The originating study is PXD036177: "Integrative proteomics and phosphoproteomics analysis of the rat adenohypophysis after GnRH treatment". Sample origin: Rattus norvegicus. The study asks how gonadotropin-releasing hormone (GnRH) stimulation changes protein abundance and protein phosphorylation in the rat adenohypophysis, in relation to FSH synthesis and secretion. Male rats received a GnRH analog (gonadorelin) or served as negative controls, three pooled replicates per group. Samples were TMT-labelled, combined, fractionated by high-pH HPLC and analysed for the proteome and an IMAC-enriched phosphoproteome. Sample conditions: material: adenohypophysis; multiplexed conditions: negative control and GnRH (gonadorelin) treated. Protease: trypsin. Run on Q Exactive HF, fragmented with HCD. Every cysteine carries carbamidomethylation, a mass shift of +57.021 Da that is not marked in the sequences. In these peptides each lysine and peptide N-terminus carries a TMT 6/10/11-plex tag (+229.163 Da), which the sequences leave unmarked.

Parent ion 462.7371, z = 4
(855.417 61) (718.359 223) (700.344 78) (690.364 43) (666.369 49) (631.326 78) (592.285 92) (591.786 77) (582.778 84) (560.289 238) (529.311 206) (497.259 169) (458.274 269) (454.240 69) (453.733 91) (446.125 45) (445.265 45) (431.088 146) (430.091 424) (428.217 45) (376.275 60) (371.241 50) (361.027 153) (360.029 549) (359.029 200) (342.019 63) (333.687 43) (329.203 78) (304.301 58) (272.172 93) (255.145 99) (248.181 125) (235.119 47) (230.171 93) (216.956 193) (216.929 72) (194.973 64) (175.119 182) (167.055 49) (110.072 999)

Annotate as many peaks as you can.
175.119 -> y(1) +R, 272.172 -> y(2) +P, 371.241 -> y(3) +V, 458.274 -> y(4) +S, 529.311 -> y(5) +A, 666.369 -> y(6) +H, 333.687 -> y(6)^2, 497.259 -> y(9)^2 +PTE, 445.265 -> b(3) +TGG, 560.289 -> b(4) +D, 631.326 -> b(5) +A, 718.359 -> b(6) +S, 855.417 -> b(7) +H, 428.217 -> b(7)^2, 591.786 -> b(10)^2 +PTE, 255.145 -> y(2)-NH3, 700.344 -> b(6)-H2O, 582.778 -> b(10)-H2O^2, 690.364 -> a(6), 235.119 -> internal-HP, 110.072 -> Imm-H, 230.171 -> cleaved tag, 592.285 -> b(10)^2 13C

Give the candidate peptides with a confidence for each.
TGGDASHPTEHASVPR (confidence 99%)

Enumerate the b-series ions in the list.
b3, b4, b5, b6, b7 and b10.

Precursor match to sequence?
That is an error of +3.7 ppm, since the calculated m/z is 462.7354.